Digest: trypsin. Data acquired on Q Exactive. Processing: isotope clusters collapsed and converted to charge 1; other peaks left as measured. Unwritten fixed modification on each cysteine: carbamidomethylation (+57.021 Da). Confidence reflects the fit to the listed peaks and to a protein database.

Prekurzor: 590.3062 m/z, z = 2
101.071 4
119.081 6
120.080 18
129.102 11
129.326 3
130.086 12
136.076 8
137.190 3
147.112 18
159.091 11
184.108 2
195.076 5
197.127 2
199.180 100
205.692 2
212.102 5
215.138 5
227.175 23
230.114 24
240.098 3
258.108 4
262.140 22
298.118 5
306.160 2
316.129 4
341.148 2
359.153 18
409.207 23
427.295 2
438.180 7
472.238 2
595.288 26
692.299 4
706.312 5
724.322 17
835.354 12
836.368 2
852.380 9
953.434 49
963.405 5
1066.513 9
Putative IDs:
1. ILTQEWFDK (confidence 99%)
Chemical formula: C56H82N12O16
Mass error: +0.6 ppm
Intensity explained: 89%
Precursor neutral mass: 1178.598 Da
Annotation: 101.071 = Q immonium, 120.080 = F immonium, 129.102 = y1-H2O, 130.086 = y1-NH3, 147.112 = y1, 159.091 = W immonium, 197.127 = internal LT-H2O, 199.180 = a2, 212.102 = internal TQ-H2O, 215.138 = internal LT, 227.175 = b2, 230.114 = internal TQ, 240.098 = internal QE-H2O, 258.108 = internal QE, 262.140 = y2, 298.118 = internal EW-H2O, 316.129 = internal EW, 359.153 = internal TQE, 409.207 = y3, 472.238 = internal LTQE, 595.288 = y4, 706.312 = y5-H2O, 724.322 = y5, 835.354 = y6-NH3, 852.380 = y6, 953.434 = y7, 1066.513 = y8